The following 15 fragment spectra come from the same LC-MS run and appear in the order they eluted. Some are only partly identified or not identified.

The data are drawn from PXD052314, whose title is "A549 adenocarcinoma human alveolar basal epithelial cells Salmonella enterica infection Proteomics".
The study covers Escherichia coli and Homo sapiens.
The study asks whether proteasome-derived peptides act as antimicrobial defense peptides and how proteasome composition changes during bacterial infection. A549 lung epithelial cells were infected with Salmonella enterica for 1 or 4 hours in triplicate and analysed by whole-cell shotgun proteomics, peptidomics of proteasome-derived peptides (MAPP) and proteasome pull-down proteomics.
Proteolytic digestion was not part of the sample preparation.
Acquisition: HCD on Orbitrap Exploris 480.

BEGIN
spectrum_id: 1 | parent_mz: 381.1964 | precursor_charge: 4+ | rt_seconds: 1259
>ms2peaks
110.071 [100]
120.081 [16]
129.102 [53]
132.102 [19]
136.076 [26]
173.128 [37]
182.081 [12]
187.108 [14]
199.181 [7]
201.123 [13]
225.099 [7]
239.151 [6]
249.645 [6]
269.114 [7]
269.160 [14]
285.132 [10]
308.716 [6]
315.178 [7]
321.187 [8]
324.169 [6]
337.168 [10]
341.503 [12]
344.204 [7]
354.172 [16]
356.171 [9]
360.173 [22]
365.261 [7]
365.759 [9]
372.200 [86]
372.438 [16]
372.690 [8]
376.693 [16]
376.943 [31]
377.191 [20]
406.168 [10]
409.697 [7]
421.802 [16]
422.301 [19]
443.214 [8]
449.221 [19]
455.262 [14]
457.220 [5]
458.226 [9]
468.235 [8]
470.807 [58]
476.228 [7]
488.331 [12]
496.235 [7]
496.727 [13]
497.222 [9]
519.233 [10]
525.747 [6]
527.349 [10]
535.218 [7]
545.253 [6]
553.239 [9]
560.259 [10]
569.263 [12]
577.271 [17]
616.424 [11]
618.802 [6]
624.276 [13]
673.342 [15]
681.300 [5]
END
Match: QKKSDVEDHSVHL
Probability correct: 99%
Alternative assignments: n/a
Chemical formula: C64H104N20O23
Theoretical neutral mass: 1520.7583 Da
Precursor error: -1.2 ppm
Matched intensity: 30%
Residues the ladder does not order: Q1-K3, V6-H9, S10-V11
Fragment ions: {"110.071": "H immonium", "120.081": "b2-H2O++", "132.102": "y1+", "239.151": "b2-H2O+", "269.160": "y2+", "324.169": "internal HSV", "376.693": "precursor-H2O++++", "376.943": "precursor-NH3++++", "377.191": "precursor-NH3++++ isotope", "409.697": "y7-H2O++", "455.262": "y4+", "457.220": "b8-NH3++", "468.235": "y8++", "525.747": "y9++", "560.259": "y10-H2O++", "569.263": "y10++", "618.802": "b11-NH3++"}
Likely interfering peptide: FRGDTVLLKGKKR, 4+, precursor 380.24. Ions: b4+ 476.228, y4+ 488.331, b5+ 577.271, y5+ 616.424

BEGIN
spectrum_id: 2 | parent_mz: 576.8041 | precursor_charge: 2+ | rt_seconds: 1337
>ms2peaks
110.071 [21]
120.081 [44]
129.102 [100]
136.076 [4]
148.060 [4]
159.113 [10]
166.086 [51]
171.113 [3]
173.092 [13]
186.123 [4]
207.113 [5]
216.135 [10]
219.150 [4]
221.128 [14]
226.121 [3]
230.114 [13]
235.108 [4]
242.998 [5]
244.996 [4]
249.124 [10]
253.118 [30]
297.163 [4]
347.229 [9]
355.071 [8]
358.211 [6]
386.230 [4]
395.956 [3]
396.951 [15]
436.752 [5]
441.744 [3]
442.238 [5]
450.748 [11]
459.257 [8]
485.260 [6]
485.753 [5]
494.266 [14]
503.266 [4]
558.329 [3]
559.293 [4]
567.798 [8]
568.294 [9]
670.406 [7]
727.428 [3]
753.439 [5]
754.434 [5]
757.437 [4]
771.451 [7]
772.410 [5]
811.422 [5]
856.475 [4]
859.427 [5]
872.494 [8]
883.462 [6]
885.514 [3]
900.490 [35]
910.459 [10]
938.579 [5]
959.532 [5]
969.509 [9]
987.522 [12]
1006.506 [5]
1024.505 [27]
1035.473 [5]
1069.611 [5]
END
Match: KNVRTATESF
Probability correct: 99%
Alternative assignments: n/a
Chemical formula: C49H81N15O17
Theoretical neutral mass: 1151.5935 Da
Precursor error: +0.1 ppm
Matched intensity: 51%
Residues the ladder does not order: V3-A6
Fragment ions: {"120.081": "F immonium", "166.086": "y1+", "173.092": "internal TA", "226.121": "b2-NH3+", "235.108": "y2-H2O+", "253.118": "y2+", "386.230": "b7++", "441.744": "b8-H2O++", "442.238": "b8-NH3++", "450.748": "b8++", "485.260": "b9-H2O++", "485.753": "b9-NH3++", "494.266": "b9++", "567.798": "precursor-H2O++", "568.294": "precursor-NH3++", "670.406": "b6+", "753.439": "b7-H2O+", "771.451": "b7+", "872.494": "a8+", "883.462": "b8-NH3+", "900.490": "b8+", "910.459": "y8+", "959.532": "a9+", "969.509": "b9-H2O+", "987.522": "b9+", "1024.505": "y9+"}

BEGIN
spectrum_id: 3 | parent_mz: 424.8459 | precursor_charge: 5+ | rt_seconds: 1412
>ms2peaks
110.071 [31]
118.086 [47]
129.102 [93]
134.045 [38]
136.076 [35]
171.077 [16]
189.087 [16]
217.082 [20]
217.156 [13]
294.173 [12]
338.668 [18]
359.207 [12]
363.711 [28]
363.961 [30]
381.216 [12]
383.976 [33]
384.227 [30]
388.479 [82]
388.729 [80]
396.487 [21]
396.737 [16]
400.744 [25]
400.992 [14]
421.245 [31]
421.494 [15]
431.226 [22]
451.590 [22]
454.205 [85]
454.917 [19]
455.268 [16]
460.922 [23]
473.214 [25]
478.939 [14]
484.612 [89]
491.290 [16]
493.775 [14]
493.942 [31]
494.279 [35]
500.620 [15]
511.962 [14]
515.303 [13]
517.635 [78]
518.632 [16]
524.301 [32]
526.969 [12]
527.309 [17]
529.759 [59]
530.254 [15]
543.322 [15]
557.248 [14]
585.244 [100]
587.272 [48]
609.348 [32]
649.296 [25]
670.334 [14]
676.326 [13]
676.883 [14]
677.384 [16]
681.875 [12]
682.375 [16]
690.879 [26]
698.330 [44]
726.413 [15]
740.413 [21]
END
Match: RHHPQVLSMKFKTGVKRA
Probability correct: 50%
Alternative assignments: n/a
Fragment ions: {"110.071": "H immonium", "294.173": "b2+", "421.245": "precursor-H2O^5", "431.226": "b3+"}

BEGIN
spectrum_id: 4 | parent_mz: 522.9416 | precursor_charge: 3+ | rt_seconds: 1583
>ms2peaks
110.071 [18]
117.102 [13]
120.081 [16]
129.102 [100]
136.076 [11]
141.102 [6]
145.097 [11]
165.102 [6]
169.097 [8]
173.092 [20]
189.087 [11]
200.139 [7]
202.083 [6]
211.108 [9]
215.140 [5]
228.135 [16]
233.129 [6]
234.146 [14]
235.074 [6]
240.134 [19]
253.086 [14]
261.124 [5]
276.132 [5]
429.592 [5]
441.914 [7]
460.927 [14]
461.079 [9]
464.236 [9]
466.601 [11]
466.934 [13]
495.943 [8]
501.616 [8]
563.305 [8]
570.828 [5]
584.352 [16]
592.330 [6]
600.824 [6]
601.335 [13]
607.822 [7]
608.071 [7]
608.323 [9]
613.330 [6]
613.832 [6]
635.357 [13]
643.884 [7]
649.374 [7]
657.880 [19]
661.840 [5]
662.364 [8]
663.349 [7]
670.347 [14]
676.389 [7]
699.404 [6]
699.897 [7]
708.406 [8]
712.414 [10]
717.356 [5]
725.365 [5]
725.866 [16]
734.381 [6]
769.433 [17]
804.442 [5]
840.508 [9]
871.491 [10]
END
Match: VQNSNGYKIVTEKS
Probability correct: 99%
Alternative assignments: n/a
Chemical formula: C67H111N19O24
Theoretical neutral mass: 1565.8049 Da
Precursor error: -1.3 ppm
Matched intensity: 23%
Residues the ladder does not order: S4-K8, T11-E12, K13-S14
Fragment ions: {"136.076": "Y immonium", "173.092": "y3-H2O++", "200.139": "a2+", "211.108": "b2-NH3+", "228.135": "b2+", "234.146": "y2+", "464.236": "y4+", "563.305": "y5+", "613.330": "y11++", "613.832": "y11++ isotope", "661.840": "y12-NH3++", "670.347": "y12++", "676.389": "y6+", "725.365": "y13-H2O++", "725.866": "y13-NH3++", "734.381": "y13++"}

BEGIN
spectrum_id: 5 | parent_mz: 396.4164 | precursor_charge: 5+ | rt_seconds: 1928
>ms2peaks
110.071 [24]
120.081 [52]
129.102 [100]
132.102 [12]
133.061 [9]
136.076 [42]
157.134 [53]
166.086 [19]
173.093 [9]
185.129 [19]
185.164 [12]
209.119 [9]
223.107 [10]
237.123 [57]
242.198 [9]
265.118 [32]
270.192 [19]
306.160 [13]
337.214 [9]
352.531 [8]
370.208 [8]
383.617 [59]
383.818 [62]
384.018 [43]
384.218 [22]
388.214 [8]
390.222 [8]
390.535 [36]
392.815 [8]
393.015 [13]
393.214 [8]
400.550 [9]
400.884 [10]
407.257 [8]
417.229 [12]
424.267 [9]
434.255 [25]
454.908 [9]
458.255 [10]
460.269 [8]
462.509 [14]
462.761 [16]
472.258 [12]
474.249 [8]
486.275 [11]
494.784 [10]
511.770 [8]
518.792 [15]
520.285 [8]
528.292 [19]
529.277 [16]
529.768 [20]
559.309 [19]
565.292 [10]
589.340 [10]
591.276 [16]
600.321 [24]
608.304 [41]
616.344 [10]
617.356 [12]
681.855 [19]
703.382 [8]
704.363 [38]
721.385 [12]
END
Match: RIM[+15.9949]AKYYTRITMKRM
Probability correct: 99%
Alternative assignments: n/a
Chemical formula: C86H148N26O21S3
Theoretical neutral mass: 1977.0474 Da
Precursor error: -0.9 ppm
Matched intensity: 35%
Residues the ladder does not order: R1-I2, A4-K5, T8-R9, I10-T11, R14-M15
Fragment ions: {"136.076": "Y immonium", "209.119": "b3++", "242.198": "a2+", "270.192": "b2+", "306.160": "y2+", "383.617": "precursor-CH4SO^5", "383.818": "precursor-CH4SO^5 isotope", "384.018": "precursor-CH4SO^5 2nd isotope", "384.218": "precursor-CH4SO^5 3rd isotope", "392.815": "precursor-H2O^5", "393.015": "precursor-NH3^5", "393.214": "precursor-NH3^5 isotope", "400.550": "b9+++", "400.884": "b9+++ isotope", "417.229": "b3+", "424.267": "b4-CH4SO+", "434.255": "y3+", "454.908": "y10+++", "518.792": "y8++", "565.292": "y4+", "600.321": "b9++", "681.855": "y10++"}

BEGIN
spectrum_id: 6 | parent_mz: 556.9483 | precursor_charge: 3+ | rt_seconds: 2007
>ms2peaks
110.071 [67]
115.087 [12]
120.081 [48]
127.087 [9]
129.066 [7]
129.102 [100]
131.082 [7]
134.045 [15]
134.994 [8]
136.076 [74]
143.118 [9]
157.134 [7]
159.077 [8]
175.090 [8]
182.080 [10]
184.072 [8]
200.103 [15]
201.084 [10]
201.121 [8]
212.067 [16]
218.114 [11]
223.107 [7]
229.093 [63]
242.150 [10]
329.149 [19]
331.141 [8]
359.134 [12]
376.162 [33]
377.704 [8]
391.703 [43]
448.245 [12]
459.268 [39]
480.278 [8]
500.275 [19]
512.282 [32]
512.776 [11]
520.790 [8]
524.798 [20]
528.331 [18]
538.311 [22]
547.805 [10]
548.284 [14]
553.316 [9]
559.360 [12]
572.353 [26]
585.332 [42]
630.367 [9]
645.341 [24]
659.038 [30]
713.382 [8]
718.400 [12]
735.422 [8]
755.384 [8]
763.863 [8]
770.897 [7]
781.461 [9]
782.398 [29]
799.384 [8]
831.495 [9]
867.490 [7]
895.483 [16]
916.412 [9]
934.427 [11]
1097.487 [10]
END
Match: GADSRTTTGSYIANRV
Probability correct: 90%
Alternative assignments: n/a
Chemical formula: C68H113N23O26
Theoretical neutral mass: 1667.8227 Da
Precursor error: +0.2 ppm
Matched intensity: 18%
Residues the ladder does not order: G1-A2, S4-S10, A13-V16
Fragment ions: {"129.066": "b2+", "136.076": "Y immonium", "459.268": "y4+", "572.353": "y5+", "713.382": "y13++", "718.400": "y6-NH3+", "735.422": "y6+", "770.897": "y14++", "916.412": "b10-H2O+", "934.427": "b10+", "1097.487": "b11+"}

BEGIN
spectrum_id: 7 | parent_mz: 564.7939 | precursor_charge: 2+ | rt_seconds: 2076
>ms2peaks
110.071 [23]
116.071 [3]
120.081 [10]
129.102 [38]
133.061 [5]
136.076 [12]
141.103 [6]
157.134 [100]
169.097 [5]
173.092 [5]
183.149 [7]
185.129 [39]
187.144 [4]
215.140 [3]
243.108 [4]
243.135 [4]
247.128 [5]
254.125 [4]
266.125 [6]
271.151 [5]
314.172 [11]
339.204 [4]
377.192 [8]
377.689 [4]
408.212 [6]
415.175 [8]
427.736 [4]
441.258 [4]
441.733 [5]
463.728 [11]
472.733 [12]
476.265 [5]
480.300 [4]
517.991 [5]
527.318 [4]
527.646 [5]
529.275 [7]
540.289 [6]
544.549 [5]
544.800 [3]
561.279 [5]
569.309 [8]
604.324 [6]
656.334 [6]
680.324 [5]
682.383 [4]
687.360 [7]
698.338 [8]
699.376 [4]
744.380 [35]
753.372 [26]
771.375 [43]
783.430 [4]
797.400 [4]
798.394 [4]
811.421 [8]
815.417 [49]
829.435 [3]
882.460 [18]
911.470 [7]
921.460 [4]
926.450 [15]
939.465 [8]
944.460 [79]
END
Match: AIEAGFRHID
Probability correct: 99%
Alternative assignments: n/a
Chemical formula: C50H77N15O15
Theoretical neutral mass: 1127.5724 Da
Precursor error: +0.8 ppm
Matched intensity: 59%
Residues the ladder does not order: R7-H8, I9-D10
Fragment ions: {"110.071": "H immonium", "120.081": "F immonium", "157.134": "a2+", "185.129": "b2+", "215.140": "internal IE-CO", "243.135": "internal IE", "247.128": "y2+", "314.172": "b3+", "408.212": "y7++", "441.733": "b8++", "463.728": "y8-H2O++", "472.733": "y8++", "529.275": "y9++", "540.289": "y4+", "687.360": "y5+", "744.380": "y6+", "797.400": "y7-H2O+", "798.394": "y7-NH3+", "815.417": "y7+", "882.460": "b8+", "926.450": "y8-H2O+", "944.460": "y8+"}
Likely interfering peptide: NRLGQSDPAPLQHQM, 3+, precursor 564.61. Ions: b2+ 271.151, y3+ 415.175, b4+ 441.258, y6+ 753.372, b7+ 771.375, y8+ 921.460, b9+ 939.465

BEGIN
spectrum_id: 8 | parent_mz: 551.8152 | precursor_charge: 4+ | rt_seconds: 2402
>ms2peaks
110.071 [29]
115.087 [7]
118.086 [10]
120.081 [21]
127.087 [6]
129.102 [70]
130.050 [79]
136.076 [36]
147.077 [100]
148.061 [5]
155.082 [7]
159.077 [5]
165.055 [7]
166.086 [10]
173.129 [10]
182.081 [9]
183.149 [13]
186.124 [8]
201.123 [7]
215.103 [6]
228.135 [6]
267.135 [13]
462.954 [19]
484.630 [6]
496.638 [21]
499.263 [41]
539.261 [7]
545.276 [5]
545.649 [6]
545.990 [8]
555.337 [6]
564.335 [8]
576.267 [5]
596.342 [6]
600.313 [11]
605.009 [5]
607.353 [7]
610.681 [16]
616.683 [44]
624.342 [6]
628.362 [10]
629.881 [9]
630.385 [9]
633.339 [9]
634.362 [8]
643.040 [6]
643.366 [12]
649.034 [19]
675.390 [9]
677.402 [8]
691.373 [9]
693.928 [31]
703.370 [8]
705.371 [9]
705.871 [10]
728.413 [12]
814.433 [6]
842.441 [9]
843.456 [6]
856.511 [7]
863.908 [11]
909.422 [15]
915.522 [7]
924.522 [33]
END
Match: RQVDTKTGKLKIGTYTGPLQ
Probability correct: 90%
Alternative assignments: n/a
Chemical formula: C97H166N28O30
Theoretical neutral mass: 2203.2325 Da
Precursor error: -0.3 ppm
Matched intensity: 44%
Residues the ladder does not order: R1-D4, T7-L10, K11-G17
Fragment ions: {"127.087": "internal GP-CO", "130.050": "y1-NH3+", "136.076": "Y immonium", "147.077": "y1+", "155.082": "internal GP", "159.077": "internal TG", "186.124": "internal GK", "215.103": "internal VD", "228.135": "internal QV", "499.263": "b4+", "564.335": "b10++", "600.313": "b5+", "616.683": "b17+++", "649.034": "b18+++", "728.413": "b6+", "915.522": "b17-H2O++", "924.522": "b17++"}

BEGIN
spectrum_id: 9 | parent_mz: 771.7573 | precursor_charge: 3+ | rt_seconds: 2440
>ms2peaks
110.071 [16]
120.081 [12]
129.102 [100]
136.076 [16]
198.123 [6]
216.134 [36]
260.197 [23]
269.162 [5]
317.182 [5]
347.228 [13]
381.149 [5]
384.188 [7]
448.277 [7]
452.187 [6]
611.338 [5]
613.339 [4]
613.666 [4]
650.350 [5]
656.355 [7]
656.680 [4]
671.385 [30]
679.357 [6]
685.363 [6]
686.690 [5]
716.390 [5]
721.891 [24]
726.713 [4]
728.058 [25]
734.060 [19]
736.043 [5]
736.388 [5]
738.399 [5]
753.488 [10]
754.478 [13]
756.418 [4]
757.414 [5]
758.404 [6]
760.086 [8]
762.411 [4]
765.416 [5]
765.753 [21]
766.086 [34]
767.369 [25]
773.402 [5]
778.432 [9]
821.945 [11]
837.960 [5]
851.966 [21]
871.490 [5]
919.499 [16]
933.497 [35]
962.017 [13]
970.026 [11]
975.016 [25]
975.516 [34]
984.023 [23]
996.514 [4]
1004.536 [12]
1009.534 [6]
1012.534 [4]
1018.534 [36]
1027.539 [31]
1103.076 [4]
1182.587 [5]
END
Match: RSKIADGSVKREDIFYTSKL
Probability correct: 90%
Alternative assignments: n/a
Chemical formula: C102H169N29O32
Theoretical neutral mass: 2312.2488 Da
Precursor error: +0.5 ppm
Matched intensity: 53%
Residues the ladder does not order: R1-D6, G7-D13, K19-L20
Fragment ions: {"120.081": "F immonium", "136.076": "Y immonium", "198.123": "internal SK-H2O", "216.134": "internal SK", "260.197": "y2+", "317.182": "internal TSK", "347.228": "y3+", "448.277": "y4+", "611.338": "y5+", "671.385": "b6+", "721.891": "b13++", "758.404": "y6+", "765.753": "precursor-H2O+++", "766.086": "precursor-NH3+++", "778.432": "b14++", "821.945": "y14++", "851.966": "b15++", "871.490": "y7+", "933.497": "b16++", "975.016": "b17-H2O++", "975.516": "b17-NH3++", "984.023": "b17++", "1018.534": "b18-H2O++", "1027.539": "b18++"}

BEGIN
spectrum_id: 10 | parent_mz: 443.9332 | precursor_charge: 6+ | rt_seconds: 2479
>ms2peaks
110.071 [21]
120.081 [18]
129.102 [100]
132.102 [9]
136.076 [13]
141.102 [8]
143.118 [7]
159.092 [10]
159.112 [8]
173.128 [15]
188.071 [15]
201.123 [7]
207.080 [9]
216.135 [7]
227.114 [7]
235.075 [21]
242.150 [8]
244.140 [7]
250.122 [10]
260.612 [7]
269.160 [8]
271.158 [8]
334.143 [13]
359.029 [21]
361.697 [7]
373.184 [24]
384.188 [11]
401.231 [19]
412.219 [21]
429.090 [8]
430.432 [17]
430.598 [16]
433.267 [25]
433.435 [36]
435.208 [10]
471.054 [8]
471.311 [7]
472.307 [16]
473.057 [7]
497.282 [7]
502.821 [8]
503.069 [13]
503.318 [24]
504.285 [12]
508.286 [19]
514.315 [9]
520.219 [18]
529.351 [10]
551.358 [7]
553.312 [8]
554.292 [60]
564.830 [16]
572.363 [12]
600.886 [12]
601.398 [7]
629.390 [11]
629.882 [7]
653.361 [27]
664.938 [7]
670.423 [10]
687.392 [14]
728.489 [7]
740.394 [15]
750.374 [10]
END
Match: SREM[+15.9949]LQQSKILKVIRKNLVKKC
Probability correct: 45%
Alternative assignments: SREM[+15.9949]LQQSKILKVIRKNIVKKC 45%
I/L variants: identical fragment masses.
Fragment ions for the leading candidate: {"227.114": "b2-NH3+", "244.140": "b2+", "250.122": "y2+", "260.612": "b4++", "373.184": "b3+", "433.267": "precursor-CH4SO^6", "433.435": "precursor-CH4SO^6 isotope", "520.219": "b4+", "551.358": "y9++", "600.886": "y10++", "664.938": "y11++", "687.392": "y6-NH3+"}

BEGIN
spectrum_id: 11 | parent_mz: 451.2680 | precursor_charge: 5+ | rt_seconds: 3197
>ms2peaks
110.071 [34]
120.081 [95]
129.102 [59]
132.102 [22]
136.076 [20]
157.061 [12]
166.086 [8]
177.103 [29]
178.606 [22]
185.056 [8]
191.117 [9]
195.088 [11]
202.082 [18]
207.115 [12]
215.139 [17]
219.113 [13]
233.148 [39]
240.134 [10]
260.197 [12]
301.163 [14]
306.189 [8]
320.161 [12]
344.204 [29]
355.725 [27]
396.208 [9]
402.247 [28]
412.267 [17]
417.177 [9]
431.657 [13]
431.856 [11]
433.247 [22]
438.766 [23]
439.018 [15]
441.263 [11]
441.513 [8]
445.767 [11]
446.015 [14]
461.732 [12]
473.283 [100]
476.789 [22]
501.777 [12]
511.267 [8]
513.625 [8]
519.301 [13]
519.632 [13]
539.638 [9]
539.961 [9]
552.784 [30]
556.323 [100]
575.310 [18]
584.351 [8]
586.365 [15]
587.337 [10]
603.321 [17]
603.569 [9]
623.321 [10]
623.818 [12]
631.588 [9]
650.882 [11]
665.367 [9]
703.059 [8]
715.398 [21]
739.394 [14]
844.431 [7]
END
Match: RRAAGVVLEMIREGKIAGRAV
Probability correct: 90%
Alternative assignments: n/a
Chemical formula: C96H174N34O26S
Theoretical neutral mass: 2251.3059 Da
Precursor error: -1.0 ppm
Matched intensity: 29%
Residues the ladder does not order: R1-V6, M10-G14, G18-V21
Fragment ions: {"306.189": "b6++", "355.725": "b7++", "402.247": "y4+", "412.267": "b8++", "473.283": "y5+", "476.789": "b9++", "513.625": "b14+++", "556.323": "b15+++", "586.365": "y6+", "650.882": "y12++", "715.398": "y13++"}

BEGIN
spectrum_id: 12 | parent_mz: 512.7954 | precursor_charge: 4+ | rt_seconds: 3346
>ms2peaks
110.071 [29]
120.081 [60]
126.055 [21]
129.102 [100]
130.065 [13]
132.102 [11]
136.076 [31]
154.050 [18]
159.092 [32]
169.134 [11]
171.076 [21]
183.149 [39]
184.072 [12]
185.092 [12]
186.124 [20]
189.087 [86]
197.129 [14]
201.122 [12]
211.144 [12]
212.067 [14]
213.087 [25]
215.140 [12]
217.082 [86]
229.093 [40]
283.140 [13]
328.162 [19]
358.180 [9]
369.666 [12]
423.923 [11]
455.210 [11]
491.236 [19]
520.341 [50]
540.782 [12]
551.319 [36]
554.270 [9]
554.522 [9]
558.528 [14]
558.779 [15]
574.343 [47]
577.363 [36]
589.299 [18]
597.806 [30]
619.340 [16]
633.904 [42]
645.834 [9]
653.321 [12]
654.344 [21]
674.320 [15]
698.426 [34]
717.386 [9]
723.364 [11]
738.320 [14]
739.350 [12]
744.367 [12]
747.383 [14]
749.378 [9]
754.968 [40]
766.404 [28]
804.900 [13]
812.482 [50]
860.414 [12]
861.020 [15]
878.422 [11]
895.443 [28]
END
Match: NNVPDLELNPIRSKIVRA
Probability correct: 90%
Alternative assignments: n/a
Chemical formula: C89H154N28O27
Theoretical neutral mass: 2047.1538 Da
Precursor error: -0.6 ppm
Matched intensity: 26%
Residues the ladder does not order: P10-A18
Fragment ions: {"212.067": "b2-NH3+", "229.093": "b2+", "328.162": "b3+", "520.341": "y9++", "574.343": "y15+++", "577.363": "y10++", "633.904": "y11++", "653.321": "b6+", "698.426": "y12++", "754.968": "y13++", "812.482": "y14++", "878.422": "b8-NH3+"}

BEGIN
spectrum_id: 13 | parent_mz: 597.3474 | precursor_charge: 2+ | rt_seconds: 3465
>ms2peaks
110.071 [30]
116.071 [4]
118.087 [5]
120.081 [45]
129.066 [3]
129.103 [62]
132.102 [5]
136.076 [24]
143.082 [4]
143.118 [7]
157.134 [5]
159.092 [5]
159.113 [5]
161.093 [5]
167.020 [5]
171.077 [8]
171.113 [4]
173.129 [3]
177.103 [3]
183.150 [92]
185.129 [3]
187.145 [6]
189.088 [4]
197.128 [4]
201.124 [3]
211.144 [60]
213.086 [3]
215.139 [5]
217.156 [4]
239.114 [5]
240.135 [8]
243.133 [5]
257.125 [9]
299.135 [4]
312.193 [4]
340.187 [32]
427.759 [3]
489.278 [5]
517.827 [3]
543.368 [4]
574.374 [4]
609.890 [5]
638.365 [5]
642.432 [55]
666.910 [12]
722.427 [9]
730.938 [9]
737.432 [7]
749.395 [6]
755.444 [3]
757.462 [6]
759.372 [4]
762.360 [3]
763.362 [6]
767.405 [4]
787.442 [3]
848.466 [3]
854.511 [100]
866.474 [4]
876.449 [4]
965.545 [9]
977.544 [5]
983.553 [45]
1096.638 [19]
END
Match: PLEPDVRAVVV
Probability correct: 99%
Alternative assignments: n/a
Chemical formula: C54H92N14O16
Theoretical neutral mass: 1192.6816 Da
Precursor error: -1.1 ppm
Matched intensity: 58%
Residues the ladder does not order: R7-V9
Fragment ions: {"118.087": "y1+", "143.118": "internal AV-CO", "171.113": "internal AV", "183.150": "a2+", "211.144": "b2+", "213.086": "internal PD", "215.139": "internal LE-CO", "217.156": "y2+", "243.133": "internal LE", "312.193": "a3+", "340.187": "b3+", "427.759": "y8++", "489.278": "b9++", "543.368": "y5+", "638.365": "internal PDVRAV", "642.432": "y6+", "757.462": "y7+", "854.511": "y8+", "965.545": "y9-H2O+", "977.544": "b9+", "983.553": "y9+", "1096.638": "y10+"}

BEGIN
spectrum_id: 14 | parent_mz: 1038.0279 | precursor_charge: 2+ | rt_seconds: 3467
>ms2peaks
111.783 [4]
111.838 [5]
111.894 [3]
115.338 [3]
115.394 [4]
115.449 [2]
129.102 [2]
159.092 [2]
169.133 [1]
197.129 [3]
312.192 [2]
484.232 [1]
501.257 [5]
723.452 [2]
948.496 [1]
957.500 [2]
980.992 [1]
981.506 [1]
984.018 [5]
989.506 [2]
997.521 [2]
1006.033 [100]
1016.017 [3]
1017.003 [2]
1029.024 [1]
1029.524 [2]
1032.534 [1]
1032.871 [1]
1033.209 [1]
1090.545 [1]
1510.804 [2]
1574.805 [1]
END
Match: TGWRPGSGFTNTM[+15.9949]RVVPVP
Probability correct: 60%
Alternative assignments: n/a
Fragment ions: {"159.092": "W immonium", "197.129": "y2-H2O+", "312.192": "y3+", "484.232": "b4-NH3+", "501.257": "b4+", "1006.033": "precursor-CH4SO++", "1029.024": "precursor-H2O++", "1029.524": "precursor-NH3++", "1510.804": "y15-CH4SO+", "1574.805": "y15+"}

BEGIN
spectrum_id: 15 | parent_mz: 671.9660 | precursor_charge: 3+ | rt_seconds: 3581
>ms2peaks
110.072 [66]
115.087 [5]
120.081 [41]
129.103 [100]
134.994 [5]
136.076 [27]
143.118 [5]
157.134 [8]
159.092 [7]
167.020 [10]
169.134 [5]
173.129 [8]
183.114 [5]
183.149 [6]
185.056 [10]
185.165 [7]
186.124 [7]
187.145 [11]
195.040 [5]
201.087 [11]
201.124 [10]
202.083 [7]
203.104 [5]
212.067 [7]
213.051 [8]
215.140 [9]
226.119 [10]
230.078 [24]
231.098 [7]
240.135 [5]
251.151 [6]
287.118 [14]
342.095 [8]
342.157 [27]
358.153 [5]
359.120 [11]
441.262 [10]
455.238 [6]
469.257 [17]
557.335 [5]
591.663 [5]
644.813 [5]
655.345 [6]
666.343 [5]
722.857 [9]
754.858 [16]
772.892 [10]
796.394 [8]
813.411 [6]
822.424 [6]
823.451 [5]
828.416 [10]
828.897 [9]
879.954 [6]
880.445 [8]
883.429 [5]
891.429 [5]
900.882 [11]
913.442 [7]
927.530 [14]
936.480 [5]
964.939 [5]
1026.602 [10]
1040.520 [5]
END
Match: DNEFGYSNRVVDLM[+15.9949]AHM
Probability correct: 90%
Alternative assignments: n/a
Chemical formula: C85H128N24O29S2
Theoretical neutral mass: 2012.8720 Da
Precursor error: +2.0 ppm
Matched intensity: 34%
Residues the ladder does not order: D1-N2, G5-Y6, S7-M14, H16-M17
Fragment ions: {"110.072": "H immonium", "120.081": "F immonium", "136.076": "Y immonium", "202.083": "a2+", "212.067": "b2-H2O+", "213.051": "b2-NH3+", "230.078": "b2+", "287.118": "y2+", "342.095": "b3-NH3+", "358.153": "y3+", "359.120": "b3+", "644.813": "y11++", "722.857": "y13-CH4SO++", "754.858": "y13++"}